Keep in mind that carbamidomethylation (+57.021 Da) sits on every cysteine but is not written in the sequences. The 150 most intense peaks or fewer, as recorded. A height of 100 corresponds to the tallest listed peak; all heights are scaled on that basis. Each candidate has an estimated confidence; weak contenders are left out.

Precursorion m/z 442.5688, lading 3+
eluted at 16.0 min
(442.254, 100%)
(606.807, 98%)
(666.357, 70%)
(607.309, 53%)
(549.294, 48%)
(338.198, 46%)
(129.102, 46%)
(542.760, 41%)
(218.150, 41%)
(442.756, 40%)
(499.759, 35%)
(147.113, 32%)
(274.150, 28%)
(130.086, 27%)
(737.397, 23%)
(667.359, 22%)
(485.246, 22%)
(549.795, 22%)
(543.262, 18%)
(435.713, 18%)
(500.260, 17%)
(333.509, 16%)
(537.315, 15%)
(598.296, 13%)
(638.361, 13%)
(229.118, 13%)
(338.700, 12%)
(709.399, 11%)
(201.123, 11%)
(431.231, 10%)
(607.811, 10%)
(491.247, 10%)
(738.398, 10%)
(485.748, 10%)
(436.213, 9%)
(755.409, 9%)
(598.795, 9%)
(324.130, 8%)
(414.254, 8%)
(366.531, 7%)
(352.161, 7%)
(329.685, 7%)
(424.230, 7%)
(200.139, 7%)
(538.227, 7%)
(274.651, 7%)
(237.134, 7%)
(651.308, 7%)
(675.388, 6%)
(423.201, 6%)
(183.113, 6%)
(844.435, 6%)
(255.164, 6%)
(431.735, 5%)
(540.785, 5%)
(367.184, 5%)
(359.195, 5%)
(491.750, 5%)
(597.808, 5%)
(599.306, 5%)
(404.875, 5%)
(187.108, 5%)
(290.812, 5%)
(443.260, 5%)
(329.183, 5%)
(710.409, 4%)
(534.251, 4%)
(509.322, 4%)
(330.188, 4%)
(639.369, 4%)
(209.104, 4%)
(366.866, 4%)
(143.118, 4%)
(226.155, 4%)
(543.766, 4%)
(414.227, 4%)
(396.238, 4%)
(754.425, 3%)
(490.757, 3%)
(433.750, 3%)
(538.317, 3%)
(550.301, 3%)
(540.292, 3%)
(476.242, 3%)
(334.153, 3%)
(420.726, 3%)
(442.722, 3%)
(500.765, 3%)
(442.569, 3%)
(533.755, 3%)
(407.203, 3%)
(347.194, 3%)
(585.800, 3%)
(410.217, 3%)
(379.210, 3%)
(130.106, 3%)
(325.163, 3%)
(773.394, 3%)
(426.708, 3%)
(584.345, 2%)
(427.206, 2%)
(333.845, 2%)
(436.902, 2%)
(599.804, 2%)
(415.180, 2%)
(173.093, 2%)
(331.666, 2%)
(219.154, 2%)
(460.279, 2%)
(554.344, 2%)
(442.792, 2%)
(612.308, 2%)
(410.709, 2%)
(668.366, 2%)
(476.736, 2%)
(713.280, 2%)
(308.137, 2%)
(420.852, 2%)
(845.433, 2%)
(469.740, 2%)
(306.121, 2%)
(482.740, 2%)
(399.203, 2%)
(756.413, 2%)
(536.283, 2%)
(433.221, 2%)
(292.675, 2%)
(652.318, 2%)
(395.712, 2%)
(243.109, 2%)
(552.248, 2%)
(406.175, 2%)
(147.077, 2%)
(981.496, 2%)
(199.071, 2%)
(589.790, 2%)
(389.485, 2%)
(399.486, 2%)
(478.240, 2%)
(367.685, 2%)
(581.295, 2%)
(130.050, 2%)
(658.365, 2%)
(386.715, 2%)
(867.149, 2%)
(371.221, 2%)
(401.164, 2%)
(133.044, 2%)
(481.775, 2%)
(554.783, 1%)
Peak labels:
m/z 147.113: y1 +K
m/z 675.388: y5
m/z 338.198: y5(2+)
m/z 395.712: y6(2+) +D
m/z 431.231: y7(2+) +A
m/z 499.759: y8(2+) +H
m/z 333.509: y8(3+)
m/z 549.294: y9(2+) +V
m/z 366.531: y9(3+)
m/z 606.807: y10(2+) +D
m/z 404.875: y10(3+)
m/z 229.118: b2 +ID
m/z 536.283: b5 +VHA
m/z 651.308: b6 +D
m/z 129.102: y1-H2O
m/z 130.086: y1-NH3
m/z 658.365: y5-NH3
m/z 329.685: y5-NH3(2+)
m/z 773.394: y6-NH3
m/z 844.435: y7-NH3
m/z 490.757: y8-H2O(2+)
m/z 491.247: y8-NH3(2+)
m/z 540.292: y9-H2O(2+)
m/z 540.785: y9-NH3(2+)
m/z 597.808: y10-H2O(2+)
m/z 598.296: y10-NH3(2+)
m/z 581.295: b10-H2O(2+)
m/z 201.123: a2
m/z 442.569: precursor(3+)
m/z 209.104: int(HA)
m/z 237.134: int(VH)
m/z 324.130: int(HAD)
m/z 352.161: int(DVH)
m/z 423.201: int(DVHA)
m/z 442.254: int(RRE)
m/z 130.106: y1-H2O 13C
m/z 330.188: y5-NH3(2+) 13C
m/z 333.845: y8(3+) 13C
m/z 338.700: y5(2+) 13C
m/z 366.866: y9(3+) 13C
m/z 431.735: y7(2+) 13C
m/z 491.750: y8-NH3(2+) 13C
m/z 500.260: y8(2+) 13C
m/z 500.765: y8(2+) 13C2
m/z 549.795: y9(2+) 13C
m/z 550.301: y9(2+) 13C2
m/z 598.795: y10-NH3(2+) 13C
m/z 607.309: y10(2+) 13C
m/z 607.811: y10(2+) 13C2
m/z 845.433: y7-NH3 13C
Top hit: IDVHADSRREK (0.99)
Modified residues: none
Elemental formula: C54H92N20O19
Theoretical neutral mass: 1324.6848 Da
Precursor mass error: -0.1 ppm
Share of listed intensity explained: 54%
Cleavages seen: 7 of 10
Protein: Uncharacterized protein LOC113498036 isoform X1 (LOC113498036, A0A7E5VZE1)
Residues: 118-128
Protein's organism: Trichoplusia ni
Order not fixed by the main ion series: S7-E10

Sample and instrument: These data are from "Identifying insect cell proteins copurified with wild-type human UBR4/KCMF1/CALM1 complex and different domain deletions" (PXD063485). The sample originates from Trichoplusia ni. Sample details: strain: High Five cells; material: purified recombinant human UBR4/KCMF1/CALM1 complex with copurified insect proteins; extract: HisTrap affinity and size-exclusion purification. The proteins had been digested by trypsin. Recorded with HCD fragmentation (instrument: Orbitrap Exploris 480).